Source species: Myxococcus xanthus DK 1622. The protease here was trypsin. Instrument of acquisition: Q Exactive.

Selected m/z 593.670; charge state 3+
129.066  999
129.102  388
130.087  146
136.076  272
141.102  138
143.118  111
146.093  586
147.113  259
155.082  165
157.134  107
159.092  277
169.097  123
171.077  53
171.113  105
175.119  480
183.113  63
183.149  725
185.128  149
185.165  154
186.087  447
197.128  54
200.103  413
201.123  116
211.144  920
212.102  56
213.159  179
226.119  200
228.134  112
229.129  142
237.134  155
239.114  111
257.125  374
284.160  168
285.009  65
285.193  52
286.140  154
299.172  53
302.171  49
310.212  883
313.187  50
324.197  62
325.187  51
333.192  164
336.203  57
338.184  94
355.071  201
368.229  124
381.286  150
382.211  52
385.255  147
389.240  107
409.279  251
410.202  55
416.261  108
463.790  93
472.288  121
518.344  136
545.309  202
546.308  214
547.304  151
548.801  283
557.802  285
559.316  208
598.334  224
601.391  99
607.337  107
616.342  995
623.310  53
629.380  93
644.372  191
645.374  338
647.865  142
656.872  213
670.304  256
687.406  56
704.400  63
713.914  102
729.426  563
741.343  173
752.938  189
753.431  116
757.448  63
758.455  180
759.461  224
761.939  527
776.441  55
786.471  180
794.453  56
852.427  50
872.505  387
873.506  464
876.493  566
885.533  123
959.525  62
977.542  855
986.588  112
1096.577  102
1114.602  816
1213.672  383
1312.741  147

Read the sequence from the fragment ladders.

Precursor m/z = 593.670, charge = 3+, neutral mass = 1777.988 Da.

y ions, from the C-terminus, starting at water plus a proton (19.018):
y1 175.119: +156.101 = R
y3 385.255: +210.136 = a gap that could be L/I + P
y4 472.288: +87.033 = S
y5 559.316: +87.028 = S
y6 616.342: +57.026 = G
y7 729.426: +113.084 = L/I
y8 876.493: +147.067 = F
y9 977.542: +101.049 = T
y10 1114.602: +137.060 = H
y11 1213.672: +99.070 = V
y12 1312.741: +99.069 = V
What is left from the last y ion to MH+: 466.25 = a gap that this step does not resolve

From a start of one proton (1.007), the b ions read from the N-terminal end:
b(n) 129.066: +128.059 = a gap that could be Q, or A + G
b(n) 257.125: +128.059 = Q

Across the two ladders, b 257.125 to the complement of y 1312.741: 210.14 = a gap that could be L/I + P

The steps fix [128.059]Q[210.14]VVHTFLGSS[210.136]R, where a mass stands for residues that they leave open. I and L are not distinguished.

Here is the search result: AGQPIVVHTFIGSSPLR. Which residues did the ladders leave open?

- AG: calculated 128.059, observed 128.059
- PI: calculated 210.137, observed 210.14
- PL: calculated 210.137, observed 210.136
The peptide's calculated mass is 1777.984 Da.

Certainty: 99%
Explained peaks: 129.066 -> b2; 616.342 -> y6; 211.144 -> int PI; 310.212 -> int PIV; 977.542 -> y9; 1114.602 -> y10; 183.149 -> int PI-CO; 876.493 -> y8; 729.426 -> y7; 761.939 -> y14++; 175.119 -> y1; 186.087 -> int GQ; 1213.672 -> y11; 257.125 -> b3; 557.802 -> y10++; 548.801 -> y10-H2O++; 409.279 -> int PIVV; 598.334 -> y6-H2O; 656.872 -> y12++; 559.316 -> y5; 226.119 -> int QP; 752.938 -> y14-H2O++; 213.159 -> int IV; 237.134 -> int VH; 185.165 -> int IV-CO; 1312.741 -> y12; 385.255 -> y3; 229.129 -> a3; 647.865 -> y12-H2O++; 368.229 -> y3-NH3; 472.288 -> y4; 753.431 -> y14-NH3++; 228.134 -> y4-NH3++; 143.118 -> int IG-CO; 239.114 -> b3-H2O; 607.337 -> y11++; 171.113 -> int IG; 338.184 -> int VHT; 959.525 -> y9-H2O; 336.203 -> int VVH